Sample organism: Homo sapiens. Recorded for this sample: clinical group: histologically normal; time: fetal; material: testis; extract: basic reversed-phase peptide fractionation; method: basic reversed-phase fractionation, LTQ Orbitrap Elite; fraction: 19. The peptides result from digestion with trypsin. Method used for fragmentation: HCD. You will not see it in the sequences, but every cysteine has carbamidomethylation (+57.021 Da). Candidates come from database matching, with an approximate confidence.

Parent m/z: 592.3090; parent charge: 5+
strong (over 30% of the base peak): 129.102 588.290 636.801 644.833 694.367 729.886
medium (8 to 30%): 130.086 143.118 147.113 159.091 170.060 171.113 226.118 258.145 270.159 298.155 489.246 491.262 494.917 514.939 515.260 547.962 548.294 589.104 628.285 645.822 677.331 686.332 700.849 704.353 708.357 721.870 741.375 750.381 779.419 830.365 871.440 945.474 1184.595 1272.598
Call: KWQVSREDQDKVAVLSQNRTENAQK
P(correct): 0.90
Molecular formula: C124H205N41O43
Calculated monoisotopic mass: 2956.5115 Da
Explained intensity: 73%
From protein: Acetyl-CoA acetyltransferase, cytosolic (ACAT2, Q9BWD1)
Residues: 170-194
Species: Homo sapiens
Measured neutral mass: 2956.509 Da
Annotation:
| m/z | ion |
|---|---|
| 147.113 | y1 |
| 588.290 | y10^2 |
| 644.833 | y11^2 |
| 694.367 | y12^2 |
| 729.886 | y13^2 |
| 779.419 | y14^2 |
| 515.260 | b8^2 |
| 1272.598 | b10 |
| 636.801 | b10^2 |
| 700.849 | b11^2 |
| 750.381 | b12^2 |
| 871.440 | b22^3 |
| 129.102 | y1-H2O |
| 130.086 | y1-NH3 |
| 258.145 | y2-NH3 |
| 298.155 | b2-NH3 |
| 628.285 | b10-NH3^2 |
| 741.375 | b12-H2O^2 |
| 143.118 | int. VA-CO |
| 171.113 | int. VA |
| 159.091 | immonium W |